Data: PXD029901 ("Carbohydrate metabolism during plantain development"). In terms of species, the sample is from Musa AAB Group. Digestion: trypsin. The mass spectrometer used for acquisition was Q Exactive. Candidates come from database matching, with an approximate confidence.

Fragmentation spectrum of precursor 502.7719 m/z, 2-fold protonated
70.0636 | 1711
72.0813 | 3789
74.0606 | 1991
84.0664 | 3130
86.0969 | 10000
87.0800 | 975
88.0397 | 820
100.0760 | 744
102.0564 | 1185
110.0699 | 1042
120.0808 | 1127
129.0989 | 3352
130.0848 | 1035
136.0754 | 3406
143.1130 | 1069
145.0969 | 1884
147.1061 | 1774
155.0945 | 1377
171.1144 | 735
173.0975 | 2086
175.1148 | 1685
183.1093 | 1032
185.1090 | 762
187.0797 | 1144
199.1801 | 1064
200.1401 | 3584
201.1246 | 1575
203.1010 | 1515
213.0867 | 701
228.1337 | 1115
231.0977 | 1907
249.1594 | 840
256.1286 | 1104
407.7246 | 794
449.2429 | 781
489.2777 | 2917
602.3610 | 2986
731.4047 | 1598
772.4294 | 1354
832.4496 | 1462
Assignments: 489.2777 = y4 | 602.3610 = y5 | 731.4047 = y6 | 832.4496 = y7 | 407.7246 = y7-H2O^2 | 256.1286 = b3-H2O | 145.0969 = a2 | 74.0606 = immonium T | 86.0969 = immonium L/I | 102.0564 = immonium E
Call: ATTELSLNR
Reliability: 99%
Mods: none; Elemental formula: C41H73N13O16; Monoisotopic mass: 1003.5298 Da; Precursor error: -0.6 ppm; Share of listed intensity explained: 35%; Backbone bonds with an ion: 4 of 8; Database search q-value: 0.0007; Neutral mass: 1003.529 Da